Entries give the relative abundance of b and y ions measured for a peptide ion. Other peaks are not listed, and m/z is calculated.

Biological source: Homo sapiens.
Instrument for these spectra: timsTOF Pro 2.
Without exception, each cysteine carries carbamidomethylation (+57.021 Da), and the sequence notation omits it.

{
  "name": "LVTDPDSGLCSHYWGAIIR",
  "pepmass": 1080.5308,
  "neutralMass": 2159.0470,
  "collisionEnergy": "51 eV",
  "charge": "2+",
  "peak_list": {"1432.715": [919, "y12"],"1375.694": [640, "y11"],"898.452": [595, "b9"],"878.488": [216, "y7"],"641.314": [1000, "b6"],"529.346": [820, "y5"]}
}

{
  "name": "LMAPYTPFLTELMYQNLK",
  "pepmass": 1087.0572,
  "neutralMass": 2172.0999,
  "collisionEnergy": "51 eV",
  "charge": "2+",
  "peak_list": {"1496.782": [491, "y12"],"1399.729": [282, "y11"],"1264.628": [218, "b11"],"1252.661": [199, "y10"],"1139.577": [306, "y9"],"1038.529": [222, "y8"],"1034.538": [255, "b9"],"921.454": [356, "b8"],"909.486": [481, "y7"],"796.402": [629, "y6"],"677.333": [1000, "b6"],"665.362": [912, "y5"],"576.285": [227, "b5"],"502.298": [662, "y4"],"413.222": [667, "b4"],"374.240": [629, "y3"],"316.169": [491, "b3"],"260.197": [537, "y2"]}
}

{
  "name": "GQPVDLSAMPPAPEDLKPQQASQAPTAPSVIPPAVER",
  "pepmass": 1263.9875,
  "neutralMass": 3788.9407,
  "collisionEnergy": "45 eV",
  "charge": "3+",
  "peak_list": {"1446.267": [754, "y28^2+"],"1022.545": [1000, "y20^2+"],"899.429": [336, "b9"],"697.352": [180, "b7"],"668.373": [353, "y6"]}
}

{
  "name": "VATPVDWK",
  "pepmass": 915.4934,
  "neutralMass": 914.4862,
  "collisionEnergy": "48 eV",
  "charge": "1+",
  "peak_list": {"816.425": [677, "y7"],"769.388": [573, "b7"],"745.388": [531, "y6"],"644.340": [443, "y5"],"583.309": [599, "b6"],"448.219": [594, "y3"],"333.192": [1000, "y2"]}
}

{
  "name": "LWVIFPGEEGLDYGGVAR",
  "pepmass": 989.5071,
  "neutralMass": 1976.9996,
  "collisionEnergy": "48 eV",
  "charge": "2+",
  "peak_list": {"1466.691": [330, "y14"],"1319.623": [364, "y13"],"1222.570": [347, "y12"],"1071.551": [266, "b9"],"1036.506": [468, "y10"],"907.463": [543, "y9"],"737.358": [393, "y7"],"659.392": [509, "b5"],"622.331": [890, "y6"],"512.323": [515, "b4"],"399.239": [410, "b3"],"300.171": [1000, "b2"]}
}

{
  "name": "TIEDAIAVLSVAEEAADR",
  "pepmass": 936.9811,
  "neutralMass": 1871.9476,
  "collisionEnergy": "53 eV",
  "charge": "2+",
  "peak_list": {"1529.781": [155, "y15"],"1414.754": [211, "y14"],"1343.717": [34, "y13"],"1230.632": [127, "y12"],"1159.595": [81, "y11"],"1060.527": [437, "y10"],"1013.551": [164, "b10"],"947.443": [1000, "y9"],"860.411": [483, "y8"],"813.435": [384, "b8"],"761.342": [570, "y7"],"714.367": [313, "b7"],"690.305": [300, "y6"],"643.330": [341, "b6"],"561.263": [201, "y5"],"530.246": [539, "b5"],"459.209": [316, "b4"],"432.220": [173, "y4"],"361.183": [263, "y3"],"344.182": [254, "b3"]}
}

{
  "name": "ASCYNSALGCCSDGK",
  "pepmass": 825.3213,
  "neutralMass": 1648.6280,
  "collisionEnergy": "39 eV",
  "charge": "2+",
  "peak_list": {"1331.536": [197, "y12"],"1331.481": [144, "b12"],"1244.449": [292, "b11"],"1168.472": [412, "y11"],"1084.419": [232, "b10"],"1054.429": [447, "y10"],"967.397": [239, "y9"],"924.388": [127, "b9"],"896.360": [683, "y8"],"783.276": [578, "y7"],"754.282": [349, "b7"],"726.255": [715, "y6"],"683.245": [303, "b6"],"596.213": [183, "b5"],"566.224": [243, "y5"],"482.170": [1000, "b4"],"406.193": [313, "y4"],"319.107": [246, "b3"]}
}

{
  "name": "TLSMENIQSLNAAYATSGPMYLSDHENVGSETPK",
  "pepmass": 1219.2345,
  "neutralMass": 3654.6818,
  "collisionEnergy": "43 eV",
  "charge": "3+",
  "peak_list": {"1519.697": [519, "b28^2+"],"1490.703": [786, "y28^2+"],"1434.161": [1000, "y27^2+"],"1270.074": [717, "y24^2+"],"1231.599": [160, "b11"],"1142.015": [344, "y21^2+"],"1117.556": [519, "b10"],"1060.484": [679, "y20^2+"],"974.441": [863, "y18^2+"],"930.925": [710, "y17^2+"],"917.440": [519, "b8"],"789.381": [565, "b7"],"676.297": [725, "b6"],"562.254": [656, "b5"]}
}

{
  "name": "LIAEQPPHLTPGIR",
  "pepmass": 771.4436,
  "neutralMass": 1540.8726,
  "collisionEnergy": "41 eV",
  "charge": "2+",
  "peak_list": {"1315.712": [366, "y12"],"1244.675": [190, "y11"],"1115.632": [296, "y10"],"1100.610": [243, "b10"],"999.562": [416, "b9"],"987.573": [1000, "y9"],"890.521": [204, "y8"],"793.468": [271, "y7"],"656.409": [440, "y6"],"652.366": [433, "b6"],"555.314": [880, "b5"],"543.325": [334, "y5"],"442.277": [359, "y4"],"427.255": [437, "b4"],"345.224": [486, "y3"],"298.213": [503, "b3"]}
}

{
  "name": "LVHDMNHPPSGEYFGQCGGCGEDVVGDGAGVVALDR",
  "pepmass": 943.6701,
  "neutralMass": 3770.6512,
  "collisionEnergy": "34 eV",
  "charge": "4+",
  "peak_list": {"1550.635": [657, "b30^2+"],"1372.070": [963, "b25^2+"],"1322.536": [503, "b24^2+"],"1273.002": [861, "b23^2+"],"1128.601": [234, "y12"],"1122.456": [693, "b20^2+"],"1029.532": [350, "y11"],"985.420": [963, "b17^2+"],"972.511": [941, "y10"],"905.404": [795, "b16^2+"],"857.484": [270, "y9"],"812.864": [1000, "b14^2+"],"800.462": [591, "y8"],"739.330": [671, "b13^2+"],"729.425": [993, "y7"],"672.404": [803, "y6"],"573.336": [591, "y5"],"564.804": [817, "y12^2+"],"474.267": [671, "y4"],"465.246": [533, "b4"],"403.230": [643, "y3"],"400.735": [956, "y8^2+"]}
}

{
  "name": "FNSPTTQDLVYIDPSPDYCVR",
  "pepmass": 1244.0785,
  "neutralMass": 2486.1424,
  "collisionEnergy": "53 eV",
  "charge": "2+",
  "peak_list": {"1384.620": [385, "y11"],"1221.557": [322, "y10"],"1108.473": [364, "y9"],"1103.537": [399, "b10"],"1004.468": [336, "b9"],"993.446": [1000, "y8"],"891.384": [665, "b8"],"809.361": [602, "y6"],"776.357": [545, "b7"],"597.281": [259, "y4"]}
}

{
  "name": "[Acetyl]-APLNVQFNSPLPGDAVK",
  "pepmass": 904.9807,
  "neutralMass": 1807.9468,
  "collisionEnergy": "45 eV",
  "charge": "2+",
  "peak_list": {"1144.600": [735, "y11"],"1110.558": [1000, "b10"],"997.531": [803, "y10"],"883.488": [564, "y9"],"796.456": [551, "y8"],"586.320": [891, "y6"],"432.245": [925, "y4"]}
}

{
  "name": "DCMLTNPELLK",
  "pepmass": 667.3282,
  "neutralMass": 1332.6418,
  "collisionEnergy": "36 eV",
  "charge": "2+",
  "peak_list": {"1058.591": [1000, "y9"],"927.551": [756, "y8"],"814.467": [878, "y7"],"713.419": [539, "y6"],"599.376": [478, "y5"],"407.105": [739, "b3"]}
}